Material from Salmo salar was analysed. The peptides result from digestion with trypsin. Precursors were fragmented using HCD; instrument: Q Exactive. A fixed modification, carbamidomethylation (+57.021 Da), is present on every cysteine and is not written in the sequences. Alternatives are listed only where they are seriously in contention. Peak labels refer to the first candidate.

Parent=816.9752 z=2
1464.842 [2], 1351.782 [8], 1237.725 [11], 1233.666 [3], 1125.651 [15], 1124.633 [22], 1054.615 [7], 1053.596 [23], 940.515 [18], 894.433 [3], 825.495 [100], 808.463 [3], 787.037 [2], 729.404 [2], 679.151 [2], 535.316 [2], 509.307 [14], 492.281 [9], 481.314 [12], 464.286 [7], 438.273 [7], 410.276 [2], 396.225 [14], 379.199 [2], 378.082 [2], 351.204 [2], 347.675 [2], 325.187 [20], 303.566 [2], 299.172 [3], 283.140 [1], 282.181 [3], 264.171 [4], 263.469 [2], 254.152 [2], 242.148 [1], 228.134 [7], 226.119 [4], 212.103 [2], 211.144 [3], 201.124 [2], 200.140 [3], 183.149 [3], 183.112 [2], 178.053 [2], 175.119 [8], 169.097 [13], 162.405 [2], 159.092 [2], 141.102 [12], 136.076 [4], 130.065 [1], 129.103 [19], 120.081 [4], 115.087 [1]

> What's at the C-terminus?
Residue: arginine (R).

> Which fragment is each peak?
- 175.119: y1
- 825.495: y7
- 940.515: y8
- 1053.596: y9
- 1124.633: y10
- 1237.725: y11
- 1351.782: y12
- 1464.842: y13
- 169.097: b2
- 282.181: b3
- 396.225: b4
- 509.307: b5
- 808.463: b8
- 264.171: b3-H2O
- 379.199: b4-NH3
- 492.281: b5-NH3
- 141.102: a2
- 481.314: a5
- 183.149: int PL-CO
- 200.140: int LN-CO
- 211.144: int PL
- 212.103: int PN
- 228.134: int LN
- 242.148: int IQ
- 299.172: int NLA
- 325.187: int PLN
- 438.273: int PLNL

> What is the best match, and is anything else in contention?
1. APLNLAIDPNIQVVR	very high

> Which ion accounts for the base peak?
It is y7 at m/z 825.495: the last 7 residues (PNIQVVR), charge 1+.

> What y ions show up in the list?
y1, y7, y8, y9, y10, y11, y12 and y13.